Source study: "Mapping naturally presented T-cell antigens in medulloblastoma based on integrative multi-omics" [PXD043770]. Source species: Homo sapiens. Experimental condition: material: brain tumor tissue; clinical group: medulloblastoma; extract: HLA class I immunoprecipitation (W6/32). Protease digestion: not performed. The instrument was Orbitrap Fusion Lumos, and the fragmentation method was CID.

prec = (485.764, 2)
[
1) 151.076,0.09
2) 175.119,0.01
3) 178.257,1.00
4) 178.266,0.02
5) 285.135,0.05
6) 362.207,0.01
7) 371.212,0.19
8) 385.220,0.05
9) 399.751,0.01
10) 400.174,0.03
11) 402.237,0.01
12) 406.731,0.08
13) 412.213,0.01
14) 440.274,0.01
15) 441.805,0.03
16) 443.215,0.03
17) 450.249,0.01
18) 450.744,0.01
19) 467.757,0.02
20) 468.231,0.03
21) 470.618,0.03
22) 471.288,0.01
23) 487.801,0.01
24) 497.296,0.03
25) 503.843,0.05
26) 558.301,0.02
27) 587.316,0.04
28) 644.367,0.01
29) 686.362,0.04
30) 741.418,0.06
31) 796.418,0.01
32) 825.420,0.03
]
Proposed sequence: ASAPFGHKR
ID confidence: almost certain, 99%
Modifications: none; Theoretical neutral mass: 969.5144 Da; Backbone bonds with an ion: 7 of 8; Organism: Homo sapiens
Annotation: 175.119 y1, 371.212 y6^2+, 406.731 y7^2+, 440.274 y3, 450.249 y8^2+, 497.296 y4, 644.367 y5, 741.418 y6, 796.418 b8